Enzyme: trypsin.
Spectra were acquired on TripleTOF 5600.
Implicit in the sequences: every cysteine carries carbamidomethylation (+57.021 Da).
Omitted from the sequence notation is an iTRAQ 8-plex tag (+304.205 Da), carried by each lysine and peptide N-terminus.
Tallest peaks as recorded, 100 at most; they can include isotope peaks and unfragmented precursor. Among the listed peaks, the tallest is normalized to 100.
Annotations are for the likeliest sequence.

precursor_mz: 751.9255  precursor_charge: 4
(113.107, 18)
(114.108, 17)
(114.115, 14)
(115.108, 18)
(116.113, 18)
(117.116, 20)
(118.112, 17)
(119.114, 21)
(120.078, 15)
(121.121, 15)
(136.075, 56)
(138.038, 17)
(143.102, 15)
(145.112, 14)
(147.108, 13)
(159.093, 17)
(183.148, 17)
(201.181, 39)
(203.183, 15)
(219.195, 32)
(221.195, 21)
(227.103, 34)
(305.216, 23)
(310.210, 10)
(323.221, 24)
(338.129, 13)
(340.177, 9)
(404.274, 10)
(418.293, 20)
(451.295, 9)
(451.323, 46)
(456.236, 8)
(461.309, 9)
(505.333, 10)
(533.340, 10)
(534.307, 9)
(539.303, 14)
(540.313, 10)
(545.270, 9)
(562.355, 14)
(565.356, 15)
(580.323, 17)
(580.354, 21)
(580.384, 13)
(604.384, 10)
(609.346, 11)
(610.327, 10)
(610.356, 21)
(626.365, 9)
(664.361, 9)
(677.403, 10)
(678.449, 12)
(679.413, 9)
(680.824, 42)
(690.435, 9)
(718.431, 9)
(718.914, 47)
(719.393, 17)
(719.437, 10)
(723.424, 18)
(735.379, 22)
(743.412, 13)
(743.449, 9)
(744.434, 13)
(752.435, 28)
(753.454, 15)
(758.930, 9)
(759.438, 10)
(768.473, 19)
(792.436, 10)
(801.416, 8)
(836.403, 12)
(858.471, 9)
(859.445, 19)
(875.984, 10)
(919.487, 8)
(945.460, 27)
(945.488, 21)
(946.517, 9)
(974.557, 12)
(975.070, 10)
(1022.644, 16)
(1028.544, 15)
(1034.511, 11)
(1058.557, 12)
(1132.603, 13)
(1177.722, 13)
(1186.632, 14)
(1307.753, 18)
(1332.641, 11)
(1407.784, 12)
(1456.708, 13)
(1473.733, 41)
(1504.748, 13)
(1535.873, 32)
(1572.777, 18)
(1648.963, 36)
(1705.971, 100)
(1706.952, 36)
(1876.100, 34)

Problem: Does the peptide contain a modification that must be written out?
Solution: Yes. Modification list: deamidation on N4.

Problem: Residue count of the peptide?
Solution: Peptide length = 20 residues.

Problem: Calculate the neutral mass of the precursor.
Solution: Take the m/z, subtract 1.00728, multiply what remains by 4, and you get 3003.673 Da.

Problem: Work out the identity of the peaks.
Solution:
- 451.323: y1 +K
- 580.354: y2 +E
- 743.412: y3 +Y
- 945.488: y5 +SD
- 1058.557: y6 +L
- 1186.632: y8 +GA
- 418.293: b1 +L
- 1022.644: b4 +GKN(+0.98)
- 1307.753: b7 +GVE
- 718.914: b8++ +E
- 1535.873: b9 +V
- 1648.963: b10 +L
- 1705.971: b11 +G
- 1876.100: b13 +LG
- 562.355: y2-H2O
- 759.438: b9-H2O++
- 136.075: imm(Y)
- 113.107: tag reporter
- 114.108: tag reporter
- 114.115: tag reporter
- 115.108: tag reporter
- 116.113: tag reporter
- 117.116: tag reporter
- 118.112: tag reporter
- 119.114: tag reporter
- 121.121: tag reporter

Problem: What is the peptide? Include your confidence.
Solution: LGKN(+0.98)GVEEVLGLGALSDYEK
Estimated probability: 0.95
Not ruled out: none

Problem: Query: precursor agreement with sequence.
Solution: That is an error of -5.6 ppm, since the calculated m/z is 751.9297.

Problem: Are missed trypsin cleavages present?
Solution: The missed-cleavage count is 1, with no cut after K3.

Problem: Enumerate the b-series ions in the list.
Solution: b1, b4, b7, b8, b9, b10, b11 and b13.

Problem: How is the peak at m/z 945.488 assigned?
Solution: m/z: 945.488 | Ion: y5 | Description: the last 5 residues (SDYEK), charge 1+